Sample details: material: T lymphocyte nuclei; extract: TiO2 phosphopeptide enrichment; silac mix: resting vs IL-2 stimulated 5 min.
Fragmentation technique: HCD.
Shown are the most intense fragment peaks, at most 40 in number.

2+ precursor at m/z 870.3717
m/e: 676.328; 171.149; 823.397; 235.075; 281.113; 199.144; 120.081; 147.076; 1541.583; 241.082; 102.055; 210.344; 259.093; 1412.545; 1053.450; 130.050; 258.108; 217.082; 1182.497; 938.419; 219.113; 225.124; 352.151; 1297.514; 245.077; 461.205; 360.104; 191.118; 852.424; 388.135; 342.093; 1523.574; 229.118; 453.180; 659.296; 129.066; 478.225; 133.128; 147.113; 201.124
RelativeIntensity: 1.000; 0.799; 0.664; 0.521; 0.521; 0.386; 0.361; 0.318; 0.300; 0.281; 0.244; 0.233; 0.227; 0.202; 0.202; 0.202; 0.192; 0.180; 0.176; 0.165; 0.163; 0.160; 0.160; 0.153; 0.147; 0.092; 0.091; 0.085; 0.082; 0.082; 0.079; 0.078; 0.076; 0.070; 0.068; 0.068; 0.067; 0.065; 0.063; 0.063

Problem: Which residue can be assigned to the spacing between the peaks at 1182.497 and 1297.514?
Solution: Difference 115.017, in line with aspartate (D) (residue mass 115.027).

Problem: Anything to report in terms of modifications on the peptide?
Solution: The answer is no.

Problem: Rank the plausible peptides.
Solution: VVEDDEDDFPTTRSD, probability 0.90

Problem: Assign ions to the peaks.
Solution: 102.055: immonium E, 120.081: immonium F, 171.149: a2, 199.144: b2, 201.124: internal-VE-CO, 217.082: internal-ED-CO, 229.118: internal-VE, 245.077: internal-ED, 342.093: internal-EDD-H2O, 360.104: internal-EDD, 461.205: y4-NH3, 478.225: y4, 659.296: y6-NH3, 676.328: y6, 823.397: y7, 938.419: y8, 1053.450: y9, 1182.497: y10, 1297.514: y11, 1412.545: y12, 1523.574: y13-H2O, 1541.583: y13

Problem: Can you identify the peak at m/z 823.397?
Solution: The peak at m/z 823.397 is assigned to y7, which represents the last 7 residues (FPTTRSD), charge 1+.

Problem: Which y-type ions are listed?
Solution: y4, y6, y7, y8, y9, y10, y11, y12 and y13.

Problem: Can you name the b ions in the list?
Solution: b2.